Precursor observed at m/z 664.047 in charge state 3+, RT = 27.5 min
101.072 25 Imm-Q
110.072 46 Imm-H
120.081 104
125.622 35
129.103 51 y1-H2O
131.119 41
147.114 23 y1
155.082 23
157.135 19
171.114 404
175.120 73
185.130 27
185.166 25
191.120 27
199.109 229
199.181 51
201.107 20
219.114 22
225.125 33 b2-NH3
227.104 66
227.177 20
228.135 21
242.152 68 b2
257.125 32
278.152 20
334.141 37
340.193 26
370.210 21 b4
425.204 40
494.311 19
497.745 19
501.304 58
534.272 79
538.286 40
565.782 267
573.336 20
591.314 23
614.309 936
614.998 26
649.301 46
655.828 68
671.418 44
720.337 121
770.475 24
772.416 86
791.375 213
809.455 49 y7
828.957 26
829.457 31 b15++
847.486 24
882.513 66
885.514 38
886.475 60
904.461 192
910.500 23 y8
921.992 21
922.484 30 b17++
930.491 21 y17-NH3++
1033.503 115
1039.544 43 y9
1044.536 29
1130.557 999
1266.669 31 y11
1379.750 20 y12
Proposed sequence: LQAGQILNIETPHELVSK (prob. 90%)
Mods: none
Molecular formula: C88H148N24O28
Calculated mass: 1989.0895 Da
Cleavages seen: 9 of 17
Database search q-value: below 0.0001
Protein: UDP-N-acetylglucosamine 1-carboxyvinyltransferase (murA, A0A8S0VVK7)
Protein positions: 73-90
Measured neutral mass: 1989.119 Da
Residues whose order the peaks leave open: L1-Q2, A3-G4, Q5-I6, N8-I9, P12-L15, V16-S17
Probably mixed in: TPPELAADIMDR, 2+, precursor 664.84. Ions: y1 175.120, b2 199.109, b4 425.204, y4 534.272, b5 538.286, y5 649.301, y6 720.337, y7 791.375, y8 904.461, y9 1033.503, y10 1130.557

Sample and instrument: Sample origin: Acididesulfobacillus acetoxydans. Sample details: strain: DSM 29876; material: cells; medium: anoxic basal medium with glycerol and yeast extract; time: mid-exponential phase; treatment: nitrate as electron acceptor (20 mM nitrate). Proteins were subjected to digestion with trypsin. The mass spectrometer used was Orbitrap Exploris 480, with HCD as the fragmentation method.